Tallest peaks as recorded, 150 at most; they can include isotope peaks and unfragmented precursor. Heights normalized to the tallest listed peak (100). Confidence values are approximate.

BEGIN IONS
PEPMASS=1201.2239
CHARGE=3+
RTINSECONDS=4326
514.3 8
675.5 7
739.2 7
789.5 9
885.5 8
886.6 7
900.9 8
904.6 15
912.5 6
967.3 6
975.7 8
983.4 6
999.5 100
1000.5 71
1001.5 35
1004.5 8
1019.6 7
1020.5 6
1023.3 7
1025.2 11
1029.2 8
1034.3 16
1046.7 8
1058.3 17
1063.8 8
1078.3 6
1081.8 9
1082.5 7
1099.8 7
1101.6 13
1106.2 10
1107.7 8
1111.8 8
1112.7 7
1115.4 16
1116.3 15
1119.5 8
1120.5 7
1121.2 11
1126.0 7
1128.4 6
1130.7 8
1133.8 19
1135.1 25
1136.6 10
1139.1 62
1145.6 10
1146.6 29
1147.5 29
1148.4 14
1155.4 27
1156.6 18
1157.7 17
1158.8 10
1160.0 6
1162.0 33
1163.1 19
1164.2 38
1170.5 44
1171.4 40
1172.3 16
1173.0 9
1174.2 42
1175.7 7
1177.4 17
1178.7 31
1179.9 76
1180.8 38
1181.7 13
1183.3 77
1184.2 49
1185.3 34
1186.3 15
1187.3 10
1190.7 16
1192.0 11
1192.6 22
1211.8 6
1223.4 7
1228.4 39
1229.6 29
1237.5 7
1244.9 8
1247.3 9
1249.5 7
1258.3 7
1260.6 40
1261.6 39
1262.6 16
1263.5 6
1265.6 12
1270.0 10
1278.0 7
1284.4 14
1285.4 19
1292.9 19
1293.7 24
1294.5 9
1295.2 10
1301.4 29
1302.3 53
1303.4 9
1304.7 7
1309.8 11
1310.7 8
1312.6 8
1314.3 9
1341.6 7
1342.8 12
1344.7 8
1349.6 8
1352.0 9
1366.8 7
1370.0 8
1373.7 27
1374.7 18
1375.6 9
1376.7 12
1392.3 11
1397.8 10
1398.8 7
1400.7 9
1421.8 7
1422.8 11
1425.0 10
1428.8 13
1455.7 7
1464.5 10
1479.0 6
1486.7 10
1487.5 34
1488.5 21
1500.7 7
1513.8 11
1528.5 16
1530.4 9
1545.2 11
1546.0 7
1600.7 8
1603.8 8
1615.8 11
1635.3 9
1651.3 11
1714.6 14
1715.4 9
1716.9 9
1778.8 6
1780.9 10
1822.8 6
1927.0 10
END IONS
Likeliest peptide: ADAQQN(deam)KFN(deam)KDQQSAFYEILNM(ox)PNLNEEQR, probability 30%; ADAQ(deam)QNKFN(deam)KDQQSAFYEILNM(ox)PNLNEEQR, probability 15%; ADAQQ(deam)NKFN(deam)KDQQSAFYEILNM(ox)PNLNEEQR, probability 15%; ADAQ(deam)QN(deam)KFNKDQQSAFYEILNM(ox)PNLNEEQR, probability 5%
These differ only in where the modification sits.
Peak annotations (first sequence): 514.3 (b(5)); 675.5 (y(5)); 885.5 (y(7)-NH3); 904.6 (b(8)); 912.5 (b(16)^2); 999.5 (y(8)); 1000.5 (y(8) isotope); 1019.6 (b(9)); 1115.4 (b(19)^2); 1146.6 (y(9)); 1170.5 (y(19)^2); 1228.4 (y(20)^2 or b(21)^2); 1260.6 (y(10)); 1261.6 (y(10) isotope); 1302.3 (b(22)^2); 1349.6 (y(22)^2); 1373.7 (y(11)); 1374.7 (y(11) isotope); 1464.5 (b(25)^2); 1486.7 (y(12)); 1487.5 (y(24)^2); 1500.7 (b(13)-H2O); 1545.2 (y(25)^2); 1615.8 (y(13)); 1714.6 (b(29)^2); 1778.8 (y(14))

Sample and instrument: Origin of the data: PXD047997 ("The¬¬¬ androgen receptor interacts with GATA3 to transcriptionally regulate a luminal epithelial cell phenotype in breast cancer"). Origin (species): Homo sapiens. Digestion: trypsin. Fragmentation: CID; instrument: LTQ Orbitrap Velos. The fragment scans are low resolution (about ±0.5 m/z).